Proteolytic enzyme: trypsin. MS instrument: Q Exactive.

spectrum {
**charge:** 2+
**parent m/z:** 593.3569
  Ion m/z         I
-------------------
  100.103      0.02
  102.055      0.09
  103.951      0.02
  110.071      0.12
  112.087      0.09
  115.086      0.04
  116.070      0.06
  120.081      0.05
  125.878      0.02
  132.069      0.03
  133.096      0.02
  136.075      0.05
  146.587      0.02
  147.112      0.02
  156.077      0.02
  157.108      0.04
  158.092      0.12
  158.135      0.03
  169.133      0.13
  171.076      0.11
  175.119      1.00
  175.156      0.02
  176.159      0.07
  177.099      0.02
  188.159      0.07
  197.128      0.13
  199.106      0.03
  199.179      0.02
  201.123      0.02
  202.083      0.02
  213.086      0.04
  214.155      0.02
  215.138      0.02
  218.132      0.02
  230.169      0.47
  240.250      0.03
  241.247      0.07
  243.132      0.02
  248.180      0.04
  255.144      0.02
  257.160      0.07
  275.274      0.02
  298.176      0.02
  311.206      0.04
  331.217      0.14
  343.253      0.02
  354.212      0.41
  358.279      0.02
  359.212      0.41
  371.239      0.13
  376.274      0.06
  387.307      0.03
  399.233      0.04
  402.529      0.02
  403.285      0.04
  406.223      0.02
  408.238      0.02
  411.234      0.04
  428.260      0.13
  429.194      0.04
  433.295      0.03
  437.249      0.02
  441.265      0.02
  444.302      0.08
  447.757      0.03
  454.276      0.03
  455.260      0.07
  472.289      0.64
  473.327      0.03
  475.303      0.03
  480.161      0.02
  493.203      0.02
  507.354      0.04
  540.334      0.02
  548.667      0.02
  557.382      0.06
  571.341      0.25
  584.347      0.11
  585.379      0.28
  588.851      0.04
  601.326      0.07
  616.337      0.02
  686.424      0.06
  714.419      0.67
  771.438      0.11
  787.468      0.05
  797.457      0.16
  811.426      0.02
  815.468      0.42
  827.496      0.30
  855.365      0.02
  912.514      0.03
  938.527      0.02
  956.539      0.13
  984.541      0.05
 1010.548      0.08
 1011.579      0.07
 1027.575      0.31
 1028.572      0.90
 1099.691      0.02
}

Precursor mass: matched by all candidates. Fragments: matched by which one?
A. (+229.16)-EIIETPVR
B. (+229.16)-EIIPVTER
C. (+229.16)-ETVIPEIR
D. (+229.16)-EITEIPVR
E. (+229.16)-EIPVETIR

A

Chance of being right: 0.99
Peak assignments:
175.12 → y(1)
371.24 → y(3)
601.33 → y(5)
827.50 → y(7)
359.21 → b(1)
472.29 → b(2)
585.38 → b(3)
714.42 → b(4)
815.47 → b(5)
912.51 → b(6)
1011.58 → b(7)
157.11 → y(1)-H2O
158.09 → y(1)-NH3
257.16 → y(2)-NH3
354.21 → y(3)-NH3
454.28 → y(4)-H2O
455.26 → y(4)-NH3
797.46 → b(5)-H2O
331.22 → a(1)
444.30 → a(2)
557.38 → a(3)
686.42 → a(4)
787.47 → a(5)
584.35 → precursor-H2O 2+
169.13 → internal PV-CO
197.13 → internal PV
199.11 → internal TP
215.14 → internal IE-CO
243.13 → internal IE
298.18 → internal TPV
102.06 → imm(E)
112.09 → imm(R-NH3)
230.17 → cleaved tag